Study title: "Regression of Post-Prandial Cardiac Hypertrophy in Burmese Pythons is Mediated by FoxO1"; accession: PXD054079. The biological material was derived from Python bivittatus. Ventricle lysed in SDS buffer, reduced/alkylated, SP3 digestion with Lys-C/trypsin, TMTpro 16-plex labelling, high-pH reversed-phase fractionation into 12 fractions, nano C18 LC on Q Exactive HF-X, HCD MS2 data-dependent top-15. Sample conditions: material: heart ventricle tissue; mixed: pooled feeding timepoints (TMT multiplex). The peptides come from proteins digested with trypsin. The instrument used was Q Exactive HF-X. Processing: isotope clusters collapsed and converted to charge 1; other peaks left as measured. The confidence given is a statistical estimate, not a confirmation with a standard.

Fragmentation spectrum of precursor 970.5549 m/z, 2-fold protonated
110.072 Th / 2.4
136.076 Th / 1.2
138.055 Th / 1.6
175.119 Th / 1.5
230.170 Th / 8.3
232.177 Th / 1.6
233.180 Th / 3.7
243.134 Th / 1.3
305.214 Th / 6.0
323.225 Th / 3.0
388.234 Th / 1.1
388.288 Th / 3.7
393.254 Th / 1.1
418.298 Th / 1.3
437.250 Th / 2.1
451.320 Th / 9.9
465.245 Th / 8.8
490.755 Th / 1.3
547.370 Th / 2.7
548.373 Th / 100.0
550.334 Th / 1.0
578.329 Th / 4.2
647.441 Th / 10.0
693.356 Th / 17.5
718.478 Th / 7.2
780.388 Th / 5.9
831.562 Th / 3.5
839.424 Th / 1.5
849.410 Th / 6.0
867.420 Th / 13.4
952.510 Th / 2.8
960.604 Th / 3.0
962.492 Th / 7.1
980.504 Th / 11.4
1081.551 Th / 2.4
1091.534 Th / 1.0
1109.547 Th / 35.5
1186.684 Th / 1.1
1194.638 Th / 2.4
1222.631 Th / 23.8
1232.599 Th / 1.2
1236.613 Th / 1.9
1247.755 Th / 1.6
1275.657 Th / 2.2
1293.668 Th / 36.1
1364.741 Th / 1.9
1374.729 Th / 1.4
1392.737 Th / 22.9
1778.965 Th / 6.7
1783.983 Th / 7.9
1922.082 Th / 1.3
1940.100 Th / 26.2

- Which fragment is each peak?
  {"y(1)": 451.320, "y(2)": 548.373, "y(3)": 647.441, "y(4)": 718.478, "y(5)": 831.562, "y(6)": 960.604, "y(9)": 1247.755, "b(1)": 465.245, "b(2)": 578.329, "b(3)": 693.356, "b(4)": 780.388, "b(5)": 867.420, "b(6)": 980.504, "b(7)": 1109.547, "b(8)": 1222.631, "b(9)": 1293.668, "b(10)": 1392.737, "b(5)-H2O": 849.410, "b(6)-H2O": 962.492, "b(7)-H2O": 1091.534, "b(9)-H2O": 1275.657, "b(10)-H2O": 1374.729, "a(1)": 437.250, "a(2)": 550.334, "a(5)": 839.424, "a(6)": 952.510, "a(7)": 1081.551, "a(8)": 1194.638, "a(10)": 1364.741, "p": 1940.100, "IE internal": 243.134, "cleaved tag": 305.214}

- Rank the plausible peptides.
    (tmtpro)-C(cam)LDSSIEIAVPK(tmtpro) 0.99

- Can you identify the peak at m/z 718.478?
  m/z 718.478: y(4), the last 4 residues (AVPK), charge 1+.

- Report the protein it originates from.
  Endoglin (ENG, A0A9F2R3E2), residues 368 to 379.

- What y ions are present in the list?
  y1, y2, y3, y4, y5, y6 and y9.

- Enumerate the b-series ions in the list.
  b1, b2, b3, b4, b5, b6, b7, b8, b9 and b10.